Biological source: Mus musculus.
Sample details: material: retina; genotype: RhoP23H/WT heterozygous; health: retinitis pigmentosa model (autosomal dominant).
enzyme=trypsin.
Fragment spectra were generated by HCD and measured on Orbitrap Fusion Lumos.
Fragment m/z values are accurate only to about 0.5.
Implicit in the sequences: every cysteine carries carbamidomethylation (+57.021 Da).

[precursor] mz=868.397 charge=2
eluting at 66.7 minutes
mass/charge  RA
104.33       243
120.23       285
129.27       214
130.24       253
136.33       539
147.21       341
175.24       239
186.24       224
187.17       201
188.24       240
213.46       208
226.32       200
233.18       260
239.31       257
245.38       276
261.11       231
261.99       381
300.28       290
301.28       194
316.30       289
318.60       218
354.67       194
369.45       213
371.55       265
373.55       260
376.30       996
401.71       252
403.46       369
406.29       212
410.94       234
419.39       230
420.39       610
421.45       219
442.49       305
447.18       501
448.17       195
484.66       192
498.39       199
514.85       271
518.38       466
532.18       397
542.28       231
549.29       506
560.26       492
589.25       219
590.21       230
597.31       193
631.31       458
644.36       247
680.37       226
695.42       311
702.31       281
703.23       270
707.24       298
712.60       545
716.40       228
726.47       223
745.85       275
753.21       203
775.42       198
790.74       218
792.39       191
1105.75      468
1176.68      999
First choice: MEDALAALEQDECLK, 99%
Modifications: only the fixed ones
Formula: C71H118N18O28S2
Backbone bonds with an ion: 10 of 14
Source protein: Lengsin (Lgsn, Q8CIX8)
Protein positions: 513-527
Organism: Mus musculus
Precursor neutral mass: 1734.779 Da
Residues the ladder does not order: M1-E2, L8-E9, Q10-D11, C13-L14
Peak annotations:
147.21: y1
233.18: a2
261.11: b2
376.30: b3
420.39: y3
421.45: y3 M+1
447.18: b4
448.17: b4 M+1
542.28: b5-H2O
549.29: y4
560.26: b5
631.31: b6
702.31: b7
775.42: y6-NH3
792.39: y6
1105.75: y9
1176.68: y10